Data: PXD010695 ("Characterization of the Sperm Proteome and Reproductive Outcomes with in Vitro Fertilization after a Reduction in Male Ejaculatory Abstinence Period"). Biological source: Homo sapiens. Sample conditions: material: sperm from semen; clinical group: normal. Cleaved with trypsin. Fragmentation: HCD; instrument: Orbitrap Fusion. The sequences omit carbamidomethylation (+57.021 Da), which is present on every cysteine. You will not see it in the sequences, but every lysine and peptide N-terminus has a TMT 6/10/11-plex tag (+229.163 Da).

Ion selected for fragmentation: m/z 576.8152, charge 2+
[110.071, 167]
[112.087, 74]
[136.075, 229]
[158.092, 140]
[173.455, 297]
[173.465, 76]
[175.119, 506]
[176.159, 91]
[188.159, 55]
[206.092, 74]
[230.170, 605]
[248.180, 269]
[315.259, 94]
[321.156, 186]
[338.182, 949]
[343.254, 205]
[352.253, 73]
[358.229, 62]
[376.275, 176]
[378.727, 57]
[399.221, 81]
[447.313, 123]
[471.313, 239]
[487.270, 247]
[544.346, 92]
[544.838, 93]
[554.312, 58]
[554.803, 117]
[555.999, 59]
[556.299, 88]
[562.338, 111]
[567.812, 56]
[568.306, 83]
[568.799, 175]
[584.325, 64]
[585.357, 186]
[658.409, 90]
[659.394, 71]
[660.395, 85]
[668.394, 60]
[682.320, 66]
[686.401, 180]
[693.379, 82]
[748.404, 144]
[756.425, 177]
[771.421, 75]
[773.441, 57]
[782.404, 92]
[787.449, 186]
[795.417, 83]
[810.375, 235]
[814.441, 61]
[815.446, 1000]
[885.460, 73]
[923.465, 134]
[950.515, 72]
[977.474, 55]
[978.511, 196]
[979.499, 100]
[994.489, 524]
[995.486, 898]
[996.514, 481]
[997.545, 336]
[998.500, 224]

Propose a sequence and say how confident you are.
LQNTEYR, confident

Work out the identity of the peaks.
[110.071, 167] [?]
[112.087, 74] [imm R-NH3]
[136.075, 229] [imm Y]
[158.092, 140] [y(1)-NH3]
[173.455, 297] [?]
[173.465, 76] [?]
[175.119, 506] [y(1)]
[176.159, 91] [?]
[188.159, 55] [?]
[206.092, 74] [?]
[230.170, 605] [cleaved tag]
[248.180, 269] [?]
[315.259, 94] [a(1)]
[321.156, 186] [y(2)-NH3]
[338.182, 949] [y(2)]
[343.254, 205] [b(1)]
[352.253, 73] [?]
[358.229, 62] [?]
[376.275, 176] [?]
[378.727, 57] [?]
[399.221, 81] [?]
[447.313, 123] [?]
[471.313, 239] [b(2)]
[487.270, 247] [?]
[544.346, 92] [?]
[544.838, 93] [?]
[554.312, 58] [?]
[554.803, 117] [?]
[555.999, 59] [?]
[556.299, 88] [?]
[562.338, 111] [?]
[567.812, 56] [prec-H2O++]
[568.306, 83] [prec-NH3++]
[568.799, 175] [?]
[584.325, 64] [?]
[585.357, 186] [b(3)]
[658.409, 90] [a(4)]
[659.394, 71] [?]
[660.395, 85] [?]
[668.394, 60] [b(4)-H2O]
[682.320, 66] [y(5)]
[686.401, 180] [b(4)]
[693.379, 82] [?]
[748.404, 144] [?]
[756.425, 177] [?]
[771.421, 75] [?]
[773.441, 57] [?]
[782.404, 92] [?]
[787.449, 186] [a(5)]
[795.417, 83] [?]
[810.375, 235] [y(6)]
[814.441, 61] [?]
[815.446, 1000] [b(5)]
[885.460, 73] [?]
[923.465, 134] [?]
[950.515, 72] [a(6)]
[977.474, 55] [?]
[978.511, 196] [b(6)]
[979.499, 100] [?]
[994.489, 524] [?]
[995.486, 898] [?]
[996.514, 481] [?]
[997.545, 336] [?]
[998.500, 224] [?]